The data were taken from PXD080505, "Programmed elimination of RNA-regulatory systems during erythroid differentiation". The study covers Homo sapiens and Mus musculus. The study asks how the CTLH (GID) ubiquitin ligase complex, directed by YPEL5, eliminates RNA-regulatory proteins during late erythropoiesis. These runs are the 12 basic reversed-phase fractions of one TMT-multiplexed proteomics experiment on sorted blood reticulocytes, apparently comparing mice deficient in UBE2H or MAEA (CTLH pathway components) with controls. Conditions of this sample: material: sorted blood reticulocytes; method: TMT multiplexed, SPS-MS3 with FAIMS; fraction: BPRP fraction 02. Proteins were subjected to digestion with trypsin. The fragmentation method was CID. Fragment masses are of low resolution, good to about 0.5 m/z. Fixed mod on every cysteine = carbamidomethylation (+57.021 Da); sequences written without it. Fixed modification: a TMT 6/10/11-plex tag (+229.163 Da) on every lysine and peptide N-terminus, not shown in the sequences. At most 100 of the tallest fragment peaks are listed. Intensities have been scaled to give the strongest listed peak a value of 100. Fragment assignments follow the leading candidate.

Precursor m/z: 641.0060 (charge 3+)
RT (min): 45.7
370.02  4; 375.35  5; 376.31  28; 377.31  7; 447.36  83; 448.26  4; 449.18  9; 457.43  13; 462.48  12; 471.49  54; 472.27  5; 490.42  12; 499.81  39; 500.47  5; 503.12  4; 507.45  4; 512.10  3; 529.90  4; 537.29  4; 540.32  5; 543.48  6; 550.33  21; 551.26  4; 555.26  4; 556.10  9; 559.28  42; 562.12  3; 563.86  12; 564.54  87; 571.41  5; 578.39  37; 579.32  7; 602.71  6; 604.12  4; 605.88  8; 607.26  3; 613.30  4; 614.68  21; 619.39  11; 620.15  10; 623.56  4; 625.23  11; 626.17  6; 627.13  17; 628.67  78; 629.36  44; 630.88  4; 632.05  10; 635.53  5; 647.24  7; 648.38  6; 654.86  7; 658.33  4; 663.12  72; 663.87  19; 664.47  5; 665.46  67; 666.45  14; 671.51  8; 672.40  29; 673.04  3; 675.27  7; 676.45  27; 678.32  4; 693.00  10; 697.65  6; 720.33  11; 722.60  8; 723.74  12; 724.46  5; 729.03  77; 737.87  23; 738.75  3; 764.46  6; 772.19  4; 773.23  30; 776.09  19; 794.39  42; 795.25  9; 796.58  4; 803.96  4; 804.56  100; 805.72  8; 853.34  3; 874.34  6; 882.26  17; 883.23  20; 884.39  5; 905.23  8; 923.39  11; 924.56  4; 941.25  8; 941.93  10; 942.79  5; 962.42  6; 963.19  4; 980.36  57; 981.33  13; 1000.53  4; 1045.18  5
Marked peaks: 376.31 -> y(1) | 447.36 -> y(2) | 578.39 -> y(3) | 665.46 -> y(4) | 794.39 -> y(5) | 559.28 -> y(8)(2+) | 490.42 -> b(2) | 676.45 -> b(3) | 804.56 -> b(4) | 471.49 -> b(5)(2+) | 499.81 -> b(6)(2+) | 564.54 -> b(7)(2+) | 628.67 -> b(8)(2+) | 672.40 -> b(9)(2+) | 737.87 -> b(10)(2+) | 550.33 -> y(8)-18(2+) | 729.03 -> b(10)-18(2+) | 773.23 -> y(11)(2+) or b(11)(2+) | 448.26 -> y(2)+i | 579.32 -> y(3)+i | 666.45 -> y(4)+i | 795.25 -> y(5)+i | 805.72 -> b(4)+i
Top hit: FLWQHGEESMAK (99%)
Mods: only the fixed ones | Monoisotopic mass: 1919.9969 Da | Bond coverage: 10 of 11 | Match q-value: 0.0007 | Residues whose order the peaks leave open: F1-L2